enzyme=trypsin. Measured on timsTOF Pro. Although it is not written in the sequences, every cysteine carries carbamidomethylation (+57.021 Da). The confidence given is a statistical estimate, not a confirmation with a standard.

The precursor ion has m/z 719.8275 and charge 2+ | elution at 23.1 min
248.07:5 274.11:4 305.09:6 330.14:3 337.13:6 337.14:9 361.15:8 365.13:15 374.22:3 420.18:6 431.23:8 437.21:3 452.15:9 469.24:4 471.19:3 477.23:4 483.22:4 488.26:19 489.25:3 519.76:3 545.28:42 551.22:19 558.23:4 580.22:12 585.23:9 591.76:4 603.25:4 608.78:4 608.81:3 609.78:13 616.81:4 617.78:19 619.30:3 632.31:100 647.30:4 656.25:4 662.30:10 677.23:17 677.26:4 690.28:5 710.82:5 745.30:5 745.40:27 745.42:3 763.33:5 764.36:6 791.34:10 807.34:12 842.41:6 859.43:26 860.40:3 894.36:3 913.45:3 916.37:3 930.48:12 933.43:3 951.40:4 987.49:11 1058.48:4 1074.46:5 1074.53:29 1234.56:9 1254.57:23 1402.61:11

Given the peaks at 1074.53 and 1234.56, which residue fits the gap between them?
Gap of 160.03 observed, consistent with residue mass 160.03 for cysteine (C) with carbamidomethylation.

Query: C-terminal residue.
R = arginine.

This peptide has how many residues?
Length: 16 residues.

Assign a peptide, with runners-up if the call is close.
GFCSGANLSGGGAAGR - 99%

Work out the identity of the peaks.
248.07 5 unknown
274.11 4 unknown
305.09 6 internal-CSG
330.14 3 internal-SGAN
337.13 6 unknown
337.14 9 a3
361.15 8 unknown
365.13 15 b3
374.22 3 y4
420.18 6 unknown
431.23 8 y5
437.21 3 unknown
452.15 9 b4
469.24 4 unknown
471.19 3 unknown
477.23 4 unknown
483.22 4 unknown
488.26 19 y6
489.25 3 unknown
519.76 3 unknown
545.28 42 y7
551.22 19 unknown
558.23 4 unknown
580.22 12 b6
585.23 9 unknown
591.76 4 unknown
603.25 4 unknown
608.78 4 y14-H2O^2
608.81 3 unknown
609.78 13 unknown
616.81 4 unknown
617.78 19 y14^2
619.30 3 unknown
632.31 100 y8
647.30 4 unknown
656.25 4 unknown
662.30 10 unknown
677.23 17 b7-NH3
677.26 4 unknown
690.28 5 unknown
710.82 5 precursor-H2O^2
745.30 5 unknown
745.40 27 y9
745.42 3 unknown
763.33 5 unknown
764.36 6 unknown
791.34 10 unknown
807.34 12 b8
842.41 6 y10-NH3
859.43 26 y10
860.40 3 unknown
894.36 3 b9
913.45 3 y11-NH3
916.37 3 unknown
930.48 12 y11
933.43 3 unknown
951.40 4 b10
987.49 11 y12
1058.48 4 unknown
1074.46 5 unknown
1074.53 29 y13
1234.56 9 y14
1254.57 23 unknown
1402.61 11 unknown

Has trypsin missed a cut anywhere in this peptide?
It has none.

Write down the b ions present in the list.
b3, b4, b6, b8, b9 and b10.

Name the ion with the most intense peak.
The ion y8 gives the peak at m/z 632.31; it corresponds to the last 8 residues (SGGGAAGR), charge 1+.